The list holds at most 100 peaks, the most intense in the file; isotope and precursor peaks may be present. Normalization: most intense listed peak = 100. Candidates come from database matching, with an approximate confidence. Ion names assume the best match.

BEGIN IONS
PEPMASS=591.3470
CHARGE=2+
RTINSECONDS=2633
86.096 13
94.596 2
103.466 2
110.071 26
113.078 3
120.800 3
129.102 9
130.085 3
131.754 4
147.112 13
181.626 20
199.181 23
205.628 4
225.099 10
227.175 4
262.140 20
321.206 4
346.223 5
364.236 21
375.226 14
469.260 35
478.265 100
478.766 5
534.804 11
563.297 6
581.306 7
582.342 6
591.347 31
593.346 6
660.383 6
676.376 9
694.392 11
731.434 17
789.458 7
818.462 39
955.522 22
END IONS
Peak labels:
147.112 y1 +K
262.140 y2 +D
375.226 y3 +L
660.383 y6 +ATI
731.434 y7 +A
818.462 y8 +S
955.522 y9 +H
478.265 y9^2
534.804 y10^2 +I
227.175 b2 +LI
364.236 b3 +H
593.346 b6 +SAA
694.392 b7 +T
129.102 y1-H2O
130.085 y1-NH3
469.260 y9-H2O^2
346.223 b3-H2O
676.376 b7-H2O
789.458 b8-H2O
199.181 a2
582.342 p-H2O^2
591.347 p^2
225.099 internal HS
86.096 L/I immonium
110.071 H immonium
478.766 y9^2+i
Sequence: LIHSAATILDK (0.99)
PTMs: none | Formula: C53H92N14O16 | Theoretical neutral mass: 1180.6816 Da | Matched intensity: 90% | Bond coverage: 10 of 10 | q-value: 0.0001 | Cleavage: one end was not made by the enzyme | Stretches of unproven order: none

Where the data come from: The sample was obtained from Arabidopsis thaliana. The digestion used trypsin. MS instrument: Orbitrap Fusion | fragmentation: HCD.